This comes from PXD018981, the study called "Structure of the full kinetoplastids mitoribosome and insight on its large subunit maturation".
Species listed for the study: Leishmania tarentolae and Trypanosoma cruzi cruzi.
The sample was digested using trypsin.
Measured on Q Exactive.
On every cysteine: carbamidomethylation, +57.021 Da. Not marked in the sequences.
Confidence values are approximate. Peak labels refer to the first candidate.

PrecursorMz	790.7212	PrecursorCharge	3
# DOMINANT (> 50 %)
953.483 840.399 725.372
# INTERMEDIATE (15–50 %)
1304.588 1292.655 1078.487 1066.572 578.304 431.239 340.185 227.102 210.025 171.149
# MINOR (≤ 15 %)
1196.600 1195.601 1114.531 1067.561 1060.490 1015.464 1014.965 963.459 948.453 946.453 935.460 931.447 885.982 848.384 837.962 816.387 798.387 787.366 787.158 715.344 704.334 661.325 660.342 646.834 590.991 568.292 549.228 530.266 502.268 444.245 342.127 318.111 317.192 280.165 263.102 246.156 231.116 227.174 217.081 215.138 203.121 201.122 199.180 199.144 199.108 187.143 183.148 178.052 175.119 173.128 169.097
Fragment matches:
| m/z | ion |
|---|---|
| 840.399 | y7 |
| 953.483 | y8 |
| 725.372 | y6 |
| 578.304 | y5 |
| 227.102 | internal-PE |
| 1078.487 | b11 |
| 1292.655 | y11 |
| 1066.572 | y9 |
| 431.239 | y4 |
| 1304.588 | b13 |
| 340.185 | internal-PEL |
| 175.119 | y1 |
| 199.108 | internal-PE-28 |
| 816.387 | b9 |
| 203.121 | a2 |
| 317.192 | y3 |
| 187.143 | internal-LT-28 |
| 342.127 | internal-DPE |
| 1196.600 | y10+i |
| 231.116 | b2 |
| 246.156 | y2 |
| 798.387 | b9-18 |
| 199.180 | internal-LI-28 |
| 963.459 | b10 |
| 646.834 | y11^2 |
| 263.102 | internal-FD |
| 227.174 | internal-LI |
| 502.268 | a5 |
| 935.460 | a10 |
| 215.138 | internal-LT |
| 1195.601 | y10 |
| 318.111 | internal-MEG |
| 530.266 | b5 |
Best candidate: VMEGLTGGAFDPELIDFFNAAR (firm, 99%)
Chemical formula: C107H160N26O33S
Monoisotopic mass: 2369.1362 Da
Mass error: +2.4 ppm
Matched intensity: 72%
Backbone bonds with an ion: 15 of 21
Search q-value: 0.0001
Order not shown by the fragments: V1-M2, E3-L5, T6-A9